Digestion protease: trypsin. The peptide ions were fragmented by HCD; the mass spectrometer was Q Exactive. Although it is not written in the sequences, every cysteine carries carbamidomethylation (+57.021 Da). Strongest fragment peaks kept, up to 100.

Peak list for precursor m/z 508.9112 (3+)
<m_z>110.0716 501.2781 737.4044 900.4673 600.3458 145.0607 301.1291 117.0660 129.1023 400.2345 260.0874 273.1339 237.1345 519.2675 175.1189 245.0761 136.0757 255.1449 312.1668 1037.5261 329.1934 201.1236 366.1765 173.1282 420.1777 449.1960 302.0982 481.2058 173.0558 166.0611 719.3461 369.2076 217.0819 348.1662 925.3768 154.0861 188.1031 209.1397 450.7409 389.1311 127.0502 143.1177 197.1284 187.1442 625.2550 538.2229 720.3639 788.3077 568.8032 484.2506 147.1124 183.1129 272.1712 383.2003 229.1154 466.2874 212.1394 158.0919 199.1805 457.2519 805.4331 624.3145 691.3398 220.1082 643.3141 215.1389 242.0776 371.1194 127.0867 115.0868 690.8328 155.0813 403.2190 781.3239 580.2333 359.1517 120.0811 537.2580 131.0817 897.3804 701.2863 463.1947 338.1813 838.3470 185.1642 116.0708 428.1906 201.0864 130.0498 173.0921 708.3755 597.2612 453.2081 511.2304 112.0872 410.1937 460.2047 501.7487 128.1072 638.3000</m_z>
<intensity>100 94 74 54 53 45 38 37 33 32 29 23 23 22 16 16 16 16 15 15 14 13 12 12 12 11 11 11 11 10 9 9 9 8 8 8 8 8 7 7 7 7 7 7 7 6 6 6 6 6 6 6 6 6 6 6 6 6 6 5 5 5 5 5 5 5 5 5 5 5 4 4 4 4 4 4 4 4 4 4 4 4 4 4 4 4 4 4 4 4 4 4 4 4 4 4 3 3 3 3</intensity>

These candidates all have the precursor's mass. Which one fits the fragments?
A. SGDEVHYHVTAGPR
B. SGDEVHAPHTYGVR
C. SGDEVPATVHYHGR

SGDEVHYHVTAGPR (A). Ion types: b and y; matched: 21 for A, 12 for B and 9 for C.

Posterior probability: 99%
Marked peaks:
ion	m/z
imm H	110.07
imm R-NH3	112.09
a2	117.07
b2-H2O	127.05
internal GP-CO	127.09
imm Y	136.08
b2	145.06
internal GP	155.08
y1-NH3	158.09
internal GD	173.06
internal TA	173.09
internal VT-CO	173.13
y1	175.12
internal VT-H2O	183.11
internal VT	201.12
internal VH-CO	209.14
internal DE-CO	217.08
internal VH	237.13
b3-H2O	242.08
internal DE	245.08
y2-NH3	255.14
b3	260.09
y2	272.17
internal HY-CO	273.13
internal HY	301.13
internal GDE	302.10
y3-NH3	312.17
y3	329.19
internal HVT	338.18
internal EVH-H2O	348.17
internal EVH	366.18
y7^2+	369.21
b4-H2O	371.12
y4-NH3	383.20
b4	389.13
y4	400.23
y8^2+	450.74
b8^2+	463.19
internal DEVH	481.21
y5-NH3	484.25
y5	501.28
y9^2+	519.27
internal VHYH	537.26
y10^2+	568.80
a6	597.26
y6	600.35
y11-H2O^2+	624.31
b6	625.26
y12^2+	690.83
y12^2+ iso1	691.34
y13^2+	719.35
y7	737.40
a8	897.38
y8	900.47
b8	925.38
y9	1037.53